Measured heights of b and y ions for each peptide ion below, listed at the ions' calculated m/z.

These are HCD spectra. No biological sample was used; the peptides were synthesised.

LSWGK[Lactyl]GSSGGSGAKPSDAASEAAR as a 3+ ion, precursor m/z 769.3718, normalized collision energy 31
175.12|0.223 "y1" / 201.12|0.109 "b2" / 246.16|0.043 "y2" / 317.19|0.061 "y3" / 387.20|0.028 "b3"
444.22|0.189 "b4" / 446.24|0.039 "y4" / 466.73|0.005 "b9^2+" / 487.73|0.107 "y10^2+" / 533.27|0.051 "y5"
551.78|0.057 "y11^2+" / 604.30|0.030 "y6" / 615.81|0.007 "y13^2+" / 644.34|0.003 "b5" / 675.34|0.102 "y7"
687.83|0.013 "y15^2+" / 701.36|0.007 "b6" / 716.34|0.175 "y16^2+" / 759.86|0.241 "y17^2+" / 790.37|0.025 "y8"
803.38|0.143 "y18^2+" / 816.39|0.029 "b17^2+" / 831.89|1.000 "y19^2+" / 877.40|0.048 "y9" / 931.95|0.287 "y20^2+"
932.45|0.332 "b9" / 960.46|0.903 "y21^2+" / 974.45|0.827 "y10" / 1053.50|0.228 "y22^2+" / 1066.50|0.014 "b23^2+"
1097.01|0.094 "y23^2+" / 1102.55|0.112 "y11" / 1133.52|0.016 "b12" / 1173.59|0.005 "y12" / 1204.56|0.003 "b13"
1230.61|0.021 "y13" / 1317.64|0.014 "y14" / 1431.68|0.007 "y16" / 1518.71|0.018 "y17" / 1662.77|0.004 "y19"

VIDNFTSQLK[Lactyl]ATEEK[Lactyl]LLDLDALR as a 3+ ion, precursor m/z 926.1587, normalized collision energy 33
175.12|1.000 "y1" / 213.16|0.177 "b2" / 288.20|0.493 "y2" / 328.19|0.102 "b3" / 359.24|0.311 "y3"
474.27|0.117 "y4" / 587.35|0.457 "y5" / 589.30|0.166 "b5" / 690.35|0.149 "b6" / 702.38|0.730 "y6"
815.46|0.916 "y7" / 905.44|0.130 "b8" / 928.55|0.689 "y8" / 1018.52|0.191 "b9" / 1128.66|0.275 "y9"
1257.70|0.323 "y10" / 1386.75|0.110 "y11" / 1487.80|0.105 "y12" / 1558.83|0.176 "y13"

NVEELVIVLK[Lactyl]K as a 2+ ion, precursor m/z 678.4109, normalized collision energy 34
147.11|0.315 "y1" / 214.12|1.000 "b2" / 343.16|0.344 "b3" / 347.23|0.842 "y2" / 460.31|0.711 "y3"
472.20|0.354 "b4" / 559.38|0.551 "y4" / 585.29|0.197 "b5" / 672.47|0.746 "y5" / 684.36|0.091 "b6"
771.53|0.643 "y6" / 884.62|0.367 "y7" / 896.51|0.138 "b8" / 1013.66|0.383 "y8" / 1142.70|0.934 "y9"

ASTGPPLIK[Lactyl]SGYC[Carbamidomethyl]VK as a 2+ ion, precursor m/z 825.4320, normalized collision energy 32
147.11|0.246 "y1" / 159.08|0.079 "b2" / 246.18|0.075 "y2" / 317.15|0.058 "b4" / 406.21|0.004 "y3"
414.20|0.049 "b5" / 511.25|0.012 "b6" / 513.77|0.069 "y8^2+" / 569.28|0.004 "y4" / 624.34|0.059 "b7"
626.30|0.105 "y5" / 667.36|0.009 "y11^2+" / 695.87|1.000 "y12^2+" / 752.38|0.014 "b14^2+" / 937.54|0.004 "b9"
1024.57|0.014 "b10" / 1081.59|0.021 "b11" / 1244.65|0.006 "b12" / 1390.74|0.174 "y12" / 1404.68|0.003 "b13"

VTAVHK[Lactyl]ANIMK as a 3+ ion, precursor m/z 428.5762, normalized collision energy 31
147.11|0.667 "y1" / 201.12|0.343 "b2" / 272.16|0.150 "b3" / 278.15|0.364 "y2" / 388.72|0.015 "y6^2+"
390.22|0.031 "b7^2+" / 391.24|0.105 "y3" / 447.25|0.019 "b8^2+" / 457.25|0.961 "y7^2+" / 503.79|0.005 "b9^2+"
505.28|0.094 "y4" / 506.78|0.347 "y8^2+" / 508.29|0.086 "b5" / 542.30|0.694 "y9^2+" / 576.32|0.236 "y5"
592.83|1.000 "y10^2+" / 776.43|0.384 "y6" / 779.44|0.009 "b7" / 913.49|0.229 "y7" / 1006.57|0.004 "b9"
1012.56|0.077 "y8"

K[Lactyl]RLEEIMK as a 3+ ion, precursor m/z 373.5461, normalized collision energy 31
139.58|0.010 "y2^2+" / 147.11|1.000 "y1" / 179.12|0.050 "b2^2+" / 196.12|0.061 "y3^2+" / 235.66|0.008 "b3^2+"
278.15|0.275 "y2" / 300.18|0.114 "b4^2+" / 357.22|0.355 "b2" / 391.24|0.113 "y3" / 421.24|0.031 "b6^2+"
459.76|0.151 "y7^2+" / 470.31|0.173 "b3" / 486.76|0.021 "b7^2+" / 520.28|0.157 "y4" / 599.35|0.221 "b4"
649.32|0.031 "y5" / 728.39|0.263 "b5" / 762.41|0.021 "y6" / 841.48|0.063 "b6" / 918.51|0.002 "y7"

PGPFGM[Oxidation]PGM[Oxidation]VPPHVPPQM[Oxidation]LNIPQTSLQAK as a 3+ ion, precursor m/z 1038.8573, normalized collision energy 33
147.11|0.145 "y1" / 155.08|0.064 "b2" / 218.15|0.134 "y2" / 603.26|0.132 "b6" / 667.80|0.105 "b13^2+"
841.45|1.000 "y15^2+" / 872.48|0.522 "y8" / 1003.44|0.282 "b10" / 1056.57|0.095 "y19^2+" / 1212.69|0.073 "y11"
1433.67|0.192 "b14" / 1681.89|0.171 "y15"

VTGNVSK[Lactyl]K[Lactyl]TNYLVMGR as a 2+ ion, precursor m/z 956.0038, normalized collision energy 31
175.12|1.000 "y1" / 201.12|0.198 "b2" / 232.14|0.136 "y2" / 258.14|0.109 "b3" / 363.18|0.217 "y3"
372.19|0.411 "b4" / 462.25|0.143 "y4" / 471.26|0.143 "b5" / 477.25|0.063 "y8^2+" / 530.29|0.023 "b9^2+"
558.29|0.032 "b6" / 577.31|0.050 "y9^2+" / 677.36|0.023 "y10^2+" / 725.38|0.080 "b12^2+" / 738.40|0.125 "y6"
827.44|0.067 "y13^2+" / 840.44|0.023 "b14^2+" / 855.95|0.039 "y14^2+" / 953.49|0.078 "y8" / 1153.60|0.144 "y9"
1440.75|0.159 "y11" / 1539.82|0.011 "y12"

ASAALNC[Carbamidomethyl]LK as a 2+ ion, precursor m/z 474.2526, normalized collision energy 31
147.11|0.387 "y1" / 159.08|0.870 "b2" / 230.11|0.562 "b3" / 260.20|0.197 "y2" / 301.15|0.161 "b4"
324.18|0.050 "y5^2+" / 359.70|0.067 "y6^2+" / 395.22|0.079 "y7^2+" / 414.23|0.026 "b5" / 420.23|0.217 "y3"
534.27|0.473 "y4" / 647.35|0.791 "y5" / 688.31|0.022 "b7" / 718.39|1.000 "y6" / 789.43|0.799 "y7"
876.46|0.152 "y8"

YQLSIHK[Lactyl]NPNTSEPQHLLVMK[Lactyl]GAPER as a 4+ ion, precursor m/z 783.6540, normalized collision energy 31
175.12|0.206 "y1" / 201.11|0.102 "y3^2+" / 236.63|0.010 "y4^2+" / 265.14|0.027 "y5^2+" / 292.13|1.000 "b2"
304.16|0.037 "y2" / 358.20|0.004 "y9^3+" / 365.20|0.087 "y6^2+" / 371.70|0.008 "b6^2+" / 401.21|0.295 "y3"
405.21|0.123 "b3" / 423.22|0.042 "b10^3+" / 430.72|0.070 "y7^2+" / 471.76|0.008 "b7^2+" / 472.25|0.091 "y4"
480.25|0.051 "y8^2+" / 492.25|0.053 "b4" / 528.78|0.029 "b8^2+" / 529.27|0.616 "y5" / 561.28|0.002 "b14^3+"
577.30|0.037 "b9^2+" / 622.32|0.014 "y16^3+" / 634.33|0.037 "b10^2+" / 661.87|0.142 "y11^2+" / 684.85|0.026 "b11^2+"
687.34|0.060 "b17^3+" / 692.69|0.062 "y18^3+" / 725.90|0.005 "y12^2+" / 729.39|0.349 "y6" / 742.39|0.040 "b6"
774.42|0.423 "y13^2+" / 792.89|0.009 "b13^2+" / 841.41|0.026 "b14^2+" / 843.10|0.071 "y21^3+" / 860.43|0.375 "y7"
868.45|0.001 "b21^3+" / 880.79|0.047 "y22^3+" / 882.46|0.061 "y15^2+" / 887.45|0.013 "b22^3+" / 909.80|0.103 "y23^3+"
911.13|0.011 "b23^3+" / 932.98|0.196 "y16^2+" / 942.50|0.185 "b7" / 947.50|0.323 "y24^3+" / 959.50|0.426 "y8"
973.97|0.014 "b16^2+" / 990.00|0.055 "y17^2+" / 990.18|0.060 "y25^3+" / 1030.51|0.161 "b17^2+" / 1038.53|0.333 "y18^2+"
1056.55|0.331 "b8" / 1072.58|0.432 "y9" / 1087.06|0.067 "b18^2+" / 1095.55|0.141 "y19^2+" / 1136.59|0.070 "b19^2+"
1185.67|0.209 "y10" / 1195.61|0.077 "y20^2+" / 1202.11|0.036 "b20^2+" / 1264.14|0.045 "y21^2+" / 1267.64|0.004 "b10"
1322.72|0.080 "y11" / 1330.68|0.011 "b22^2+" / 1366.20|0.007 "b23^2+" / 1547.84|0.082 "y13" / 1584.77|0.006 "b13"
1864.96|0.002 "y16"